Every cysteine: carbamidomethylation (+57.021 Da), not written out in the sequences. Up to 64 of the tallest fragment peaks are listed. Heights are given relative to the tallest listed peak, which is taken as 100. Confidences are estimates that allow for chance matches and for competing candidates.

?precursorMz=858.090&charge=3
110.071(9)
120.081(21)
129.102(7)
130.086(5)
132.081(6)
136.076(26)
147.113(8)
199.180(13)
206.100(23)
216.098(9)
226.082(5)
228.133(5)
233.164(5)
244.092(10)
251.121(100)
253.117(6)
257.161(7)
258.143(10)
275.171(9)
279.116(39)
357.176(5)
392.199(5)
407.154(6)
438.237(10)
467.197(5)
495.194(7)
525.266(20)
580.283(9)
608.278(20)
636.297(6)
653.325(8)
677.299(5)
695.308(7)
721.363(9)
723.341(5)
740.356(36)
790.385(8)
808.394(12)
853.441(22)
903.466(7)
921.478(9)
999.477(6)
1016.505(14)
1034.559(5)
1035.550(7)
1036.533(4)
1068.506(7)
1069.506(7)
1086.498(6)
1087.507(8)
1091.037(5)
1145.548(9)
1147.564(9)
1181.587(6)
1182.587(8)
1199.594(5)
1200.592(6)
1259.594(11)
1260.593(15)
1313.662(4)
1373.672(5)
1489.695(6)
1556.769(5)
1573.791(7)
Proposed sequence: MFLGDNAHLSIIN(+0.98)EYLSQSYQK (prob. 0.75); alternatively MFLGDNAHLSIINEYLSQSYQK via the M+1 peak (prob. 0.10)
The 1 Da shift has two readings: isotope or deamidation.
Source protein: Ras GTPase-activating-like protein IQGAP1 (Iqgap1, Q9JKF1)
Fragment annotation under the best match: 251.121 a2, 279.116 b2, 740.356 y6, 136.076 imm(Y), 853.441 y7, 120.081 imm(F), 525.266 y4, 1260.593 y10, 1016.505 y8, 438.237 y3, 258.143 y2-NH3, 110.071 imm(H), 275.171 y2, 216.098 internal SQ, 1147.564 y20^2, 1145.548 y9, 147.113 y1, 653.325 y5, 1087.507 b10 M+1, 1182.587 b11-H2O M+1, 129.102 y1-H2O, 1573.791 y13, 1069.506 b10-H2O M+1, 257.161 y2-H2O, 903.466 y15-H2O^2, 1068.506 b10-H2O, 1086.498 b10, 1200.592 b11 M+1, 999.477 b9, 1181.587 b11-H2O, 636.297 y5-NH3, 130.086 y1-NH3, 392.199 b3, 1373.672 y11, 723.341 y6-NH3, 1199.594 b11, 1091.037 y19^2, 1556.769 b14

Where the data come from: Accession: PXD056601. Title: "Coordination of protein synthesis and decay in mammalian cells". Taxon: Mus musculus. enzyme=trypsin. Instrument = Orbitrap Exploris 480; fragmentation = HCD.